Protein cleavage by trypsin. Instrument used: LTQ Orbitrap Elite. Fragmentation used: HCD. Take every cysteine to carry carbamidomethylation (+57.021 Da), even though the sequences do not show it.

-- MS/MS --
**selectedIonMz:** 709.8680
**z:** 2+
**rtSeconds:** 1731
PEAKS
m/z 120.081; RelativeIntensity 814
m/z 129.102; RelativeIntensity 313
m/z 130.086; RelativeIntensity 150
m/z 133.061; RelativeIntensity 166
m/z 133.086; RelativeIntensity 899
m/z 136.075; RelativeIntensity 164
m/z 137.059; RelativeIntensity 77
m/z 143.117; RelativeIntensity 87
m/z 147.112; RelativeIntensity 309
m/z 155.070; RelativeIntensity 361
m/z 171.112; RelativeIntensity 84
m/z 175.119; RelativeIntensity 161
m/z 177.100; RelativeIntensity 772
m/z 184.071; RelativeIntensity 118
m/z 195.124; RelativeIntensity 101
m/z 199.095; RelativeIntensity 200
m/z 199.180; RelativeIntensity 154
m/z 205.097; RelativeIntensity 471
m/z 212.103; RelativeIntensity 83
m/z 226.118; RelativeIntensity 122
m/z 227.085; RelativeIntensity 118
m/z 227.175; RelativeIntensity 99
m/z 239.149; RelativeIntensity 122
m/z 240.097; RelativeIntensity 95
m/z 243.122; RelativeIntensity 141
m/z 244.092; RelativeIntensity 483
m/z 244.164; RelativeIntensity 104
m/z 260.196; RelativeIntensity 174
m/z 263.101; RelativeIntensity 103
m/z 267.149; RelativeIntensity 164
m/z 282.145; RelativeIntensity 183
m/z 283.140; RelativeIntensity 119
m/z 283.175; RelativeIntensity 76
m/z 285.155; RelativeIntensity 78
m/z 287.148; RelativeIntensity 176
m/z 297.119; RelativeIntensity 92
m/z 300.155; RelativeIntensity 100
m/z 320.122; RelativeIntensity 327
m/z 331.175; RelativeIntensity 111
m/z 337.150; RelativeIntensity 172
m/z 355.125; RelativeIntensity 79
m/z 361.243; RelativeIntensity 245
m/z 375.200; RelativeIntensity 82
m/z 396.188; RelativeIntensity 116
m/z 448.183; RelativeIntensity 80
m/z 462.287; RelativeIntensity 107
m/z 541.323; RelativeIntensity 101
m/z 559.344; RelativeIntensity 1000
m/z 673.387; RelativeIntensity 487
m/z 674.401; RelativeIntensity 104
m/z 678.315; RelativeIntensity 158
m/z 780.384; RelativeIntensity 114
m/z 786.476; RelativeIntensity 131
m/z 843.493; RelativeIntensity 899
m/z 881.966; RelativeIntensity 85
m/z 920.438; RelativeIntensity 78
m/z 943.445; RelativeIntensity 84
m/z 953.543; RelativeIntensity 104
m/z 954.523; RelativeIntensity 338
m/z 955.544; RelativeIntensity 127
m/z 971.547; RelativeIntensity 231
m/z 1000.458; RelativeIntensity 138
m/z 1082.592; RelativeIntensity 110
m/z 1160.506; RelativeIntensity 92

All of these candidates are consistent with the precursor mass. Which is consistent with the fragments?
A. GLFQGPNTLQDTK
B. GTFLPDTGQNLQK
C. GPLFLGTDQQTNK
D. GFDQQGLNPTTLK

The answer is D. Matching the b and y ions to the spectrum gives 2 for A, 1 for B, 1 for C and 12 for D.

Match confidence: confident, 99%
Peak identities: 559.344 (y5), 843.493 (y8), 120.081 (immonium F), 177.100 (a2), 673.387 (y6), 244.092 (internal DQ), 205.097 (b2), 954.523 (y9-NH3), 320.122 (b3), 129.102 (y1-H2O), 147.112 (y1), 361.243 (y3), 971.547 (y9), 282.145 (internal PTT-H2O), 260.196 (y2), 130.086 (y1-NH3), 786.476 (y7), 1082.592 (y10-NH3), 462.287 (y4), 953.543 (y9-H2O), 263.101 (internal FD), 300.155 (internal PTT), 143.117 (internal GL-CO), 171.112 (internal GL), 212.103 (internal NP), 448.183 (b4), 285.155 (internal GLN)